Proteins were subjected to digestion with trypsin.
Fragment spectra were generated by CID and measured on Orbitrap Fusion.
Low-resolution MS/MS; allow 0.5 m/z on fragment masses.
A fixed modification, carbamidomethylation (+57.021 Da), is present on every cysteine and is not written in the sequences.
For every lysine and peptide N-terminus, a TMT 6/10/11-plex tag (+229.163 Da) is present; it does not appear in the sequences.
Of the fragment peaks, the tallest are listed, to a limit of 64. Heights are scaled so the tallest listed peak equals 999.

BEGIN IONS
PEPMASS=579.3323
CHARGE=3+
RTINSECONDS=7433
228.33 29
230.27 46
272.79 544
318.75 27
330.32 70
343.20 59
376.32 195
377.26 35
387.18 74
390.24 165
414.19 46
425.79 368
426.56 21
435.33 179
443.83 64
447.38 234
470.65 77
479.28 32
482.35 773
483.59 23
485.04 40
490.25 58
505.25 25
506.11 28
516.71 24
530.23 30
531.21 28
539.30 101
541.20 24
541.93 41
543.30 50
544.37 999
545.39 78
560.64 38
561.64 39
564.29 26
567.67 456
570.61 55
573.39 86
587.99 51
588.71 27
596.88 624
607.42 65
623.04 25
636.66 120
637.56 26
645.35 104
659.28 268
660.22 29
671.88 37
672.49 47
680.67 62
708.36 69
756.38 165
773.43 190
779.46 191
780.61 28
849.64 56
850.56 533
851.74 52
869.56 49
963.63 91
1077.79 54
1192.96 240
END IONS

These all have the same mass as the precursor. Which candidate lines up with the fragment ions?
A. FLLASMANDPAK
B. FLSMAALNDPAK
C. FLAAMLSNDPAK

Answer: B
b and y ion matches: 15 for A, 18 for B and 16 for C.

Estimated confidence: 0.99
Ion assignments:
* 544.37 = y3
* 482.35 = b7++
* 596.88 = b9++
* 272.79 = y3++
* 850.56 = b6
* 425.79 = b6++
* 659.28 = y4
* 447.38 = y2
* 376.32 = y1
* 779.46 = b5
* 773.43 = y5
* 390.24 = b5++
* 756.38 = y5-NH3
* 636.66 = b10-H2O++
* 645.35 = b10++
* 539.30 = b8++
* 963.63 = b7
* 573.39 = parent-H2O+++
* 545.39 = y3 iso1
* 330.32 = y4++
* 708.36 = b4
* 443.83 = y6++
* 851.74 = b6 iso1
* 869.56 = y6-NH3
* 479.28 = y7++
* 660.22 = y4 iso1
* 780.61 = b5 iso1